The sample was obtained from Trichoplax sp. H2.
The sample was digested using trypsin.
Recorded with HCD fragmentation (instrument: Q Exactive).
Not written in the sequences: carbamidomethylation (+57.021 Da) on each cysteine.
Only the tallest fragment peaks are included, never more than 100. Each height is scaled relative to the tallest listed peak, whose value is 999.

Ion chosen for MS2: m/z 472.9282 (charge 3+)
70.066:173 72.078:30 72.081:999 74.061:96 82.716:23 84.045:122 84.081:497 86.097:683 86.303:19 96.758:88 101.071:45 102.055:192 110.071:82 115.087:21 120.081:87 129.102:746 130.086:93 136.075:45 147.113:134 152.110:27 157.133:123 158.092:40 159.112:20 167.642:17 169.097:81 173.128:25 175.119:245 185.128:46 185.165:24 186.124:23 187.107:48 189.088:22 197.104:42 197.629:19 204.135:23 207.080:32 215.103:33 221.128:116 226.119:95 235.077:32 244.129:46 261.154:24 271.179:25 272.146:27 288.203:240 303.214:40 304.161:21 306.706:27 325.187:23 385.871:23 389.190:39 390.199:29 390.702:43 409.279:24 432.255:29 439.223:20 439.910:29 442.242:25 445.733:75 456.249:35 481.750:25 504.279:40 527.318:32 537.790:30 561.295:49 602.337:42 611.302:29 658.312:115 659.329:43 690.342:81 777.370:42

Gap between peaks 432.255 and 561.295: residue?
A residue mass of 129.043, that of glutamate (E), matches the observed gap of 129.040.

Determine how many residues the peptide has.
Residues: 12.

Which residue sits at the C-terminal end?
Lysine [K].

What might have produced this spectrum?
* VDKLALSEEERK [99%]

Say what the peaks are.
72.081 is immonium V, 74.061 is y1++, 84.045 is immonium E-H2O, 84.081 is immonium K-NH3, 86.097 is immonium L/I, 102.055 is immonium E, 129.102 is y1-H2O, 130.086 is y1-NH3, 147.113 is y1, 152.110 is y2++, 187.107 is a2, 215.103 is b2, 272.146 is y4-H2O++, 303.214 is y2, 325.187 is b3-H2O, 389.190 is y6++, 432.255 is y3, 445.733 is y7++, 527.318 is b5, 537.790 is y9++, 561.295 is y4, 690.342 is y5, 777.370 is y6

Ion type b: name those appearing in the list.
b2 and b5.

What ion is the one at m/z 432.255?
The ion at m/z 432.255 is y3, corresponding to the last 3 residues (ERK), charge 1+.